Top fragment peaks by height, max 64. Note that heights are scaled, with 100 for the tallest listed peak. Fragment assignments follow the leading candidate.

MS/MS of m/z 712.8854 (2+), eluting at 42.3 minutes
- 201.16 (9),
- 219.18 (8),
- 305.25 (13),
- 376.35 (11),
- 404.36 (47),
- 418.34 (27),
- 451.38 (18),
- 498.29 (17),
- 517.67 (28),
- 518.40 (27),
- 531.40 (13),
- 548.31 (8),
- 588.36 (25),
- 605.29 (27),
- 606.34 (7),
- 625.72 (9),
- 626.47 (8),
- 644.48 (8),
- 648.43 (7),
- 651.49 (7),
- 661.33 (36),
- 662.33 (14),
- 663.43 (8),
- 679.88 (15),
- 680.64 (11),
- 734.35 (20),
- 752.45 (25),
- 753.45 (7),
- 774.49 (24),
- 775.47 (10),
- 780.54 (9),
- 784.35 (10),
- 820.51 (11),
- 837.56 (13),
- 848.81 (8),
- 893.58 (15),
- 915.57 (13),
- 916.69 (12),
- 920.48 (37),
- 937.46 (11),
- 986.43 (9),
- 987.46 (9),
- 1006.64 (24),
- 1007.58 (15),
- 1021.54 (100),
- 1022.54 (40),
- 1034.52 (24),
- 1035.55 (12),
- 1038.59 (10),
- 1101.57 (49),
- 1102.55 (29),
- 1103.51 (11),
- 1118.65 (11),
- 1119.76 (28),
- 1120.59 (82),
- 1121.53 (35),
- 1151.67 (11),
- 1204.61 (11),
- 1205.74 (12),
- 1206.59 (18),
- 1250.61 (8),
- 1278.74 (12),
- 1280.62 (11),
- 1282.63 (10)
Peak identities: 605.29 y4 | 734.35 y5 +E | 920.48 y7 +GE | 1021.54 y8 +T | 404.36 b1 +[iTRAQ8plex]-V | 820.51 b5 | 1038.59 b6 +W[Dioxidation] | 1151.67 b7 +L | 1250.61 b8 +V | 588.36 y4-NH3 | 376.35 a1 | 606.34 y4 iso1 | 1022.54 y8 iso1
ID: [iTRAQ8plex]-VTGEEW[Dioxidation]LVR
Confidence: 0.80
Other possibilities: another sequence or form - 0.20
Precursor neutral mass: 1423.756 Da

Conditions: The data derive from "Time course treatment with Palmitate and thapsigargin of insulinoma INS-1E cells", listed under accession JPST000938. The sample derives from Rattus rattus. The sample: material: INS-1E insulinoma cells; strain: INS-1E. Digestion was done with trypsin. Instrument = LTQ Orbitrap Velos; fragmentation = CID. Fragment m/z values are accurate only to about 0.5.